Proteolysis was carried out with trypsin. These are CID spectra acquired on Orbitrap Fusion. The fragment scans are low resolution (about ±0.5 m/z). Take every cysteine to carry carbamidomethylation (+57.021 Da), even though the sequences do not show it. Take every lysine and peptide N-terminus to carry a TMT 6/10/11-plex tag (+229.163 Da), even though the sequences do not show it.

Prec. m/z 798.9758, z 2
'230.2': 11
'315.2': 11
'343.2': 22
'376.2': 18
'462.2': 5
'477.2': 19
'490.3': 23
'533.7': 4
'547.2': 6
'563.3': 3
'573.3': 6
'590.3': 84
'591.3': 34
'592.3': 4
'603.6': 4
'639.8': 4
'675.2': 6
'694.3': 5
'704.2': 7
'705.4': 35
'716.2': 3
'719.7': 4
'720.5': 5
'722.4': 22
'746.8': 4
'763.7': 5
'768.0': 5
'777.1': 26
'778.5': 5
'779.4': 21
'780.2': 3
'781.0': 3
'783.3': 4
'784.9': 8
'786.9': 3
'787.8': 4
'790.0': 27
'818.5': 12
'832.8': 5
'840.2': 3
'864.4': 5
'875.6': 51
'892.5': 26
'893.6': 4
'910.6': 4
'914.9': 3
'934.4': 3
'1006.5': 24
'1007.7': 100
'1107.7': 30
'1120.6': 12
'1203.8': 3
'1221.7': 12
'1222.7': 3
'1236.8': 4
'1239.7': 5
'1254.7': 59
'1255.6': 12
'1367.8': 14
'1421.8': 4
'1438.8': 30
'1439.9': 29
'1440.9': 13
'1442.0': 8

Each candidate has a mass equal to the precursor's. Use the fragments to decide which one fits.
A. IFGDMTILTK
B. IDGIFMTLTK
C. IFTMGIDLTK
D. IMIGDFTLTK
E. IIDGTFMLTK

It's C: IFTMGIDLTK. b and y ions matched: 11 for A, 8 for B, 17 for C, 8 for D and 8 for E.

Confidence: very strong
Peak identities: 376.2 y(1); 477.2 y(2); 590.3 y(3); 705.4 y(4); 818.5 y(5); 875.6 y(6); 1006.5 y(7); 1107.7 y(8); 1254.7 y(9); 343.2 b(1); 490.3 b(2); 722.4 b(4); 779.4 b(5); 892.5 b(6); 1007.7 b(7); 1120.6 b(8); 1221.7 b(9); 1236.8 y(9)-H2O; 573.3 b(3)-H2O; 704.2 b(4)-H2O; 1203.8 b(9)-H2O; 315.2 a(1); 462.2 a(2); 563.3 a(3); 694.3 a(4); 790.0 parent-H2O++; 893.6 b(6) isotope; 1222.7 b(9) isotope; 1255.6 y(9) isotope